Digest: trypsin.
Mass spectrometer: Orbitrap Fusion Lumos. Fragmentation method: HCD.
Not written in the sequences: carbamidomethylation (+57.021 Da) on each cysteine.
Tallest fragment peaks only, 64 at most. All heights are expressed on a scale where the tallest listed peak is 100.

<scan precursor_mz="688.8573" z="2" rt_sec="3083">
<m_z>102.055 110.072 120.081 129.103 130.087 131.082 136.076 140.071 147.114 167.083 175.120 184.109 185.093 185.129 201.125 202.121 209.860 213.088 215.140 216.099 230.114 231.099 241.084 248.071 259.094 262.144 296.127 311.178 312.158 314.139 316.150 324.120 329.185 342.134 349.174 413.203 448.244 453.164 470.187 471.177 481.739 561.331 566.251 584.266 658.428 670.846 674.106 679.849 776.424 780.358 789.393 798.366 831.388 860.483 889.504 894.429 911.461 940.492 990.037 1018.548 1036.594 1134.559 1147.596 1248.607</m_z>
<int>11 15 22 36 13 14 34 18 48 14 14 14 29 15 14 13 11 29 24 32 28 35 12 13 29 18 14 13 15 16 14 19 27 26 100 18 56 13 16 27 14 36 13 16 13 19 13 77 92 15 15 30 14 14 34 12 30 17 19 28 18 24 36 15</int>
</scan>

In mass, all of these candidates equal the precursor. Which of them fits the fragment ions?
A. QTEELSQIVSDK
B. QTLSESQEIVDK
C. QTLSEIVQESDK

Result: A, QTEELSQIVSDK.

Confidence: 0.99
Ion assignments: {"102.055": "immonium E", "129.103": "y1-H2O", "130.087": "y1-NH3", "147.114": "y1", "201.125": "int. LS", "202.121": "a2", "213.088": "b2-NH3", "216.099": "int. SQ", "230.114": "b2", "231.099": "int. TE", "241.084": "int. EE-H2O", "259.094": "int. EE", "262.144": "y2", "329.185": "int. LSQ", "342.134": "b3-NH3", "349.174": "y3", "448.244": "y4", "470.187": "b4-H2O", "471.177": "b4-NH3", "561.331": "y5", "584.266": "b5-NH3", "679.849": "precursor-H2O^2", "776.424": "y7", "798.366": "b7-H2O", "889.504": "y8", "911.461": "b8-H2O", "1018.548": "y9", "1147.596": "y10"}